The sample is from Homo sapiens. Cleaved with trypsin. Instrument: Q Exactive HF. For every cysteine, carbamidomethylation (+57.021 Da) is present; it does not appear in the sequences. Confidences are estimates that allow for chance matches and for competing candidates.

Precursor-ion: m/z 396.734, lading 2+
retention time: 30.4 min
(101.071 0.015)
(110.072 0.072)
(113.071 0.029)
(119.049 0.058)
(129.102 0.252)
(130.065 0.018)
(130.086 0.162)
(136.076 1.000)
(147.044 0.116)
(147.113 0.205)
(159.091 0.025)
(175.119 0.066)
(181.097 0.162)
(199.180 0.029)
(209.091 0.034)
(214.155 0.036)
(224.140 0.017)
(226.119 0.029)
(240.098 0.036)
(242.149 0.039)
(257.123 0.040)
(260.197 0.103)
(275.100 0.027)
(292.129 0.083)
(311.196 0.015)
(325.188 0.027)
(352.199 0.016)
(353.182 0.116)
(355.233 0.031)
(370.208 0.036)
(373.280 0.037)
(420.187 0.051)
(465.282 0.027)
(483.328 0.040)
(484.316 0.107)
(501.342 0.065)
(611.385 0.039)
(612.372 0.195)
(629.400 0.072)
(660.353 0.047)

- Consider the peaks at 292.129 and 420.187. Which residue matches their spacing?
  The gap is 128.058, which matches glutamine (Q), residue mass 128.059.

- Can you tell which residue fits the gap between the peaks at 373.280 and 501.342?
  A difference of 128.062 is observed; it matches glutamine (Q), residue mass 128.059.

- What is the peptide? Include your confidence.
  FGSQLIK
Probability: 0.95
Other candidates: n/a

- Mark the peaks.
  147.113 y1
260.197 y2
373.280 y3
501.342 y4
292.129 b3
420.187 b4
129.102 y1-H2O
130.086 y1-NH3
483.328 y4-H2O
484.316 y4-NH3
355.233 internal QLI
101.071 Imm-Q

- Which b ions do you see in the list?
  b3 and b4.